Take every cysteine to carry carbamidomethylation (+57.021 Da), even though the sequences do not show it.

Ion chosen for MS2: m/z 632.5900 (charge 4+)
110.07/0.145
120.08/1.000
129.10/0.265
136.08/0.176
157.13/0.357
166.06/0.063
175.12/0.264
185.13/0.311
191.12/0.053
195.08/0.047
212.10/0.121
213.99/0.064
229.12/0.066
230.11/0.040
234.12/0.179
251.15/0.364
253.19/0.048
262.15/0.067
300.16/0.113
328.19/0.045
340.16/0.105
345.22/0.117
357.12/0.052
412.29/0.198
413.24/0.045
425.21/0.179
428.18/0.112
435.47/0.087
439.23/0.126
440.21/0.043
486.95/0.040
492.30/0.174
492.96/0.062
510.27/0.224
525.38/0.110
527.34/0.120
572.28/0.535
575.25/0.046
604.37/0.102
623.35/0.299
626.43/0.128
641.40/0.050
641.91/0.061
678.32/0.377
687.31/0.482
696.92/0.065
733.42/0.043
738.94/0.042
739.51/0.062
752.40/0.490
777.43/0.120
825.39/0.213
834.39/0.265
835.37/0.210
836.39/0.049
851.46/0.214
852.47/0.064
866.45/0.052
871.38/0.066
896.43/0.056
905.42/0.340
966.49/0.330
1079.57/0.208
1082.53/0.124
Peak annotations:
ion	m/z
y1 +R	175.12
y2 +S	262.15
y3 +Y	425.21
y4 +F	572.28
y5 +D	687.31
y6 +F	834.39
y7 +A	905.42
b4	412.29
b5 +L	525.38
b6 +T	626.43
b7 +L	739.51
b10(2+) +KGE	527.34
b12(2+) +PG	604.37
b14(2+) +GQ	696.92
b15-NH3(2+)	738.94
internal PGG	212.10
internal PGGQ	340.16
imm. F	120.08
imm. Y	136.08
Possible peptides:
1. KGLILTLKGEPGGQTQAFDFYSR picked at isotope +1 (confidence 85%)
Formula: C115H180N30O34 | Monoisotopic mass: 2525.3278 Da | Backbone bonds with an ion: 14 of 22 | Protein: Phenazine biosynthesis-like domain-containing protein (PBLD, P30039) | Organism: Homo sapiens | Neutral mass: 2526.331 Da (M+1 peak)

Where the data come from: Source organism: Homo sapiens. Spectra were acquired by HCD fragmentation.